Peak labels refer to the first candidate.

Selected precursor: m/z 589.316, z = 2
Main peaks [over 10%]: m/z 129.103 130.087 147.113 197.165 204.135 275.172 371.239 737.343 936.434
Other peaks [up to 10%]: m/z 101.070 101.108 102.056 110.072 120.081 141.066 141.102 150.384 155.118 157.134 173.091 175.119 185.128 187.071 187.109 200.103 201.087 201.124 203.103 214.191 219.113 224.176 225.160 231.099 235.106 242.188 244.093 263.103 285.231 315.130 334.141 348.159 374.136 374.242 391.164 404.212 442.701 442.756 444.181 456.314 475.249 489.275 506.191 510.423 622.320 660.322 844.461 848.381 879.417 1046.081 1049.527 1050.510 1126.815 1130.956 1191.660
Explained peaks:
  147.113 y1
  204.135 y2
  275.172 y3
  404.212 y4
  475.249 y5
  622.320 y6
  737.343 y7
  936.434 y9
  1049.527 y10
  242.188 b2
  129.103 y1-H2O
  130.087 y1-NH3
  187.109 y2-NH3
  848.381 y8-NH3
  224.176 b2-H2O
  225.160 b2-NH3
  101.108 a1
  214.191 a2
  285.231 a3
  157.134 int LA-CO
  173.091 int AE-CO
  185.128 int LA
  200.103 int AQ
  201.087 int AE
  219.113 int FA
  235.106 int DF-CO
  244.093 int QD
  263.103 int DF
  315.130 int AQD
  334.141 int DFA
  348.159 int FAE
  391.164 int QDF
  101.070 immonium Q
  102.056 immonium E
  120.081 immonium F
Best match: KLAQDFAEAGK 99%
Modified residues: none
Elemental formula: C52H84N14O17
Monoisotopic mass: 1176.6139 Da
Intensity explained: 75%
Backbone bonds with an ion: 9 of 10
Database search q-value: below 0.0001
Observed mass: 1176.617 Da
Stretches of unproven order: A3-Q4

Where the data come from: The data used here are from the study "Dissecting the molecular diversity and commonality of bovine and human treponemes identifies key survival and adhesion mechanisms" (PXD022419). Sample details: material: cell pellet. For digestion, trypsin was used. Instrument = Q Exactive.